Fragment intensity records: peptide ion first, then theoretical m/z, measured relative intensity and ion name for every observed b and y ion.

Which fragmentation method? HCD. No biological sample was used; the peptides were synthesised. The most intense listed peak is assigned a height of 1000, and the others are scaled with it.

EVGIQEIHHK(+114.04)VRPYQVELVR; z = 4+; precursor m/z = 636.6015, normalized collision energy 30
772.429, 1000 = y18+++;
715.727, 560 = y16+++;
819.465, 250 = y12++;
673.041, 210 = y15+++;
887.995, 120 = y13++;
630.027, 110 = y14+++;
592.332, 100 = y13+++;
750.936, 100 = y11++;
175.119, 80 = y1;
229.118, 80 = b2;
546.646, 80 = y12+++;
629.867, 70 = y10++;
753.422, 70 = y17+++;
580.333, 60 = y9++;
944.537, 60 = y14++;
387.271, 30 = y3

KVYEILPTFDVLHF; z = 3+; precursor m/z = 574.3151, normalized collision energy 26
488.250, 1000 = y8++;
633.361, 630 = b5;
746.445, 590 = b6;
975.493, 330 = y8;
777.393, 160 = y6;
630.325, 140 = y5;
878.441, 90 = y7;
520.277, 80 = b4;
544.792, 70 = y9++;
303.145, 60 = y2;
373.726, 50 = b6++;
389.200, 50 = y6++;
515.298, 40 = y4;
944.545, 40 = b8;
166.086, 30 = y1;
416.229, 30 = y3;
472.776, 30 = b8++;
422.252, 20 = b7++;
228.171, 10 = b2;
317.184, 10 = b5++

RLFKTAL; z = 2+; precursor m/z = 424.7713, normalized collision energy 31
545.356, 1000 = b4;
132.102, 490 = y1;
203.139, 430 = y2;
359.224, 420 = b6++;
323.705, 390 = b5++;
417.261, 310 = b3;
646.404, 160 = b5;
717.441, 130 = b6;
270.192, 80 = b2;
273.182, 40 = b4++

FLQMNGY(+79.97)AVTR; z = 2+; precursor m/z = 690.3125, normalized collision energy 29
991.407, 1000 = y8;
860.366, 790 = y7;
746.323, 500 = y6;
261.160, 340 = b2;
389.218, 320 = b3;
175.119, 220 = y1;
276.167, 210 = y2;
1119.465, 150 = y9;
1232.549, 90 = y10;
689.302, 80 = y5;
446.272, 50 = y4;
560.236, 40 = y9++

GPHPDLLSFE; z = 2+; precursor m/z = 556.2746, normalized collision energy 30
817.420, 1000 = b8;
148.060, 780 = y1;
295.129, 720 = y2;
730.388, 570 = b7;
964.489, 460 = b9;
617.304, 200 = b6;
292.140, 150 = b3;
382.161, 80 = y3;
409.214, 80 = b8++;
504.220, 60 = b5;
482.748, 10 = b9++

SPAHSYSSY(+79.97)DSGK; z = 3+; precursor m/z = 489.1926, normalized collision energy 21
641.243, 1000 = y11++;
736.255, 806 = y6;
689.769, 716 = y12++;
412.147, 702 = y7++;
823.287, 702 = y7;
649.223, 478 = y5;
322.145, 433 = b6++;
368.631, 433 = y6++;
365.661, 343 = b7++;
643.283, 313 = b6;
730.315, 269 = b7;
291.166, 254 = y3;
588.206, 254 = b10++;
406.193, 224 = y4;
185.092, 179 = b2;
393.188, 119 = b4;
480.220, 119 = b5;
537.195, 90 = y9++;
493.679, 75 = y8++;
409.177, 45 = b8++;
530.692, 45 = b9++;
204.134, 30 = y2